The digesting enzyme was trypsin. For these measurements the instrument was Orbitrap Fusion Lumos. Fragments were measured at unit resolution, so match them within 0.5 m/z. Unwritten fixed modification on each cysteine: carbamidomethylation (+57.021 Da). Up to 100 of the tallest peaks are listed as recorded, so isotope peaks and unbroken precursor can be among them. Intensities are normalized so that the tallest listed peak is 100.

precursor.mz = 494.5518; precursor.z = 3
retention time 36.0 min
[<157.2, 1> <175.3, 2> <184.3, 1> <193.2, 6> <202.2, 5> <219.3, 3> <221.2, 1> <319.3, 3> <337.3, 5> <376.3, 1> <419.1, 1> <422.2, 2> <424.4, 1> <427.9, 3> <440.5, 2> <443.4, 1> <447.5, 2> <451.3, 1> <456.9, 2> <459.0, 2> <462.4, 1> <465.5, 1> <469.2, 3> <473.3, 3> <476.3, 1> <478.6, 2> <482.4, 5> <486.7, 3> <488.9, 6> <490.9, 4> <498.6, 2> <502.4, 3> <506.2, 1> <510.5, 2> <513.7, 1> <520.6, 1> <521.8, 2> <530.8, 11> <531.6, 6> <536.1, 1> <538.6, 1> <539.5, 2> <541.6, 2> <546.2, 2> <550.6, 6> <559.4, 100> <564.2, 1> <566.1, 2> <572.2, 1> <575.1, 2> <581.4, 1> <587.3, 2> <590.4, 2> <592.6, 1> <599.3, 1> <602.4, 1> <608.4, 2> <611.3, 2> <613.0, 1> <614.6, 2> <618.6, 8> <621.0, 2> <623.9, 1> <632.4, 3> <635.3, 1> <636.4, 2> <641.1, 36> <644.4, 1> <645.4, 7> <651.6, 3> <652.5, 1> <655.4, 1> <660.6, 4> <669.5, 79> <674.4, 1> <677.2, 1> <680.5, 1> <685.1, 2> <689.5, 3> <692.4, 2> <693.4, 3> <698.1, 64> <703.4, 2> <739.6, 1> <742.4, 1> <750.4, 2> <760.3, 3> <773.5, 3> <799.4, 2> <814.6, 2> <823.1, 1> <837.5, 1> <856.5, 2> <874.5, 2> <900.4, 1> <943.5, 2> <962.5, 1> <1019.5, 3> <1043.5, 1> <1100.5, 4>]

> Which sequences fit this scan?
SGGYGGSRDYYGSR
ID confidence: 99%

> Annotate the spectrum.
y1 175.3
b3 202.2
y3 319.3
y4 482.4
y8^2 502.4
y9^2 530.8
y10^2 559.4
y11^2 641.1
y5 645.4
y12^2 669.5
y13^2 698.1
y6 760.3

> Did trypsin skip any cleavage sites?
Yes: after R8 (1 in all).